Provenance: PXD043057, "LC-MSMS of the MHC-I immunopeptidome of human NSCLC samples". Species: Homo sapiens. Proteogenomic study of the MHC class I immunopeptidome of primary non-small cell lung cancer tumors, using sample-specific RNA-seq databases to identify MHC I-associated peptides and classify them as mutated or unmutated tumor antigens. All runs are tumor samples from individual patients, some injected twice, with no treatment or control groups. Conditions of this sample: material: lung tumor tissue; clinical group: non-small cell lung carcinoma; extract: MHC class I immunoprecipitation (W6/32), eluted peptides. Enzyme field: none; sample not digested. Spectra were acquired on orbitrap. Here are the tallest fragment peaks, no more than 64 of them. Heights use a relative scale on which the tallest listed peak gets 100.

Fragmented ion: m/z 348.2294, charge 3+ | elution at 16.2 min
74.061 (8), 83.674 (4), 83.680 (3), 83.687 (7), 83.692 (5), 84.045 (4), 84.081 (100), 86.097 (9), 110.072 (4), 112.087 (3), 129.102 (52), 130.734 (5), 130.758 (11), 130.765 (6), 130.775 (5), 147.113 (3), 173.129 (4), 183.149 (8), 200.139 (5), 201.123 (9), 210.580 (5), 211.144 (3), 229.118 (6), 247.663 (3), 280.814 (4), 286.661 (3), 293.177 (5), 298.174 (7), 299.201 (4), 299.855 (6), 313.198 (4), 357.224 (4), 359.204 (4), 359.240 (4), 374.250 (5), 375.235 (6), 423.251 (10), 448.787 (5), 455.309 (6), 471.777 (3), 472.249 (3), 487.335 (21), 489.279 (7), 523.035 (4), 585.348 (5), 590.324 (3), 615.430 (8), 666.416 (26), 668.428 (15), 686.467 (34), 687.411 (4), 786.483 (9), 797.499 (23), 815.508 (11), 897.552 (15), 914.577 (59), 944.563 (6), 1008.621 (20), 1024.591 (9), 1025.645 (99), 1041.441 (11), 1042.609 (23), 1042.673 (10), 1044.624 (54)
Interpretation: KVEAKLRAK
Confidence: 0.99
Close rivals: none found
Formula: C46H87N15O12 | Theoretical neutral mass: 1041.6659 Da | Mass error: +0.5 ppm | Explained intensity: 47% | Backbone bonds with an ion: 7 of 8 | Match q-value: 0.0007 | Protein: Lupus La protein (SSB, P05455) | Precursor neutral mass: 1041.666 Da
Peaks accounted for:
  147.113 y(1)
  74.061 y(1)++
  374.250 y(3)
  487.335 y(4)
  615.430 y(5)
  686.467 y(6)
  815.508 y(7)
  914.577 y(8)
  448.787 b(8)++
  129.102 y(1)-H2O
  200.139 y(2)-H2O
  201.123 y(2)-NH3
  357.224 y(3)-NH3
  797.499 y(7)-H2O
  897.552 y(8)-NH3
  211.144 b(2)-NH3
  1042.673 parent
  84.045 Imm-E-H2O
  84.081 Imm-K-NH3
  86.097 Imm-L/I
  112.087 Imm-R-NH3
Looks chimeric with: RVAKTNSLR/3 at m/z 348.88, with y(3) 375.235, b(4) 455.309, y(4) 489.279, y(5) 590.324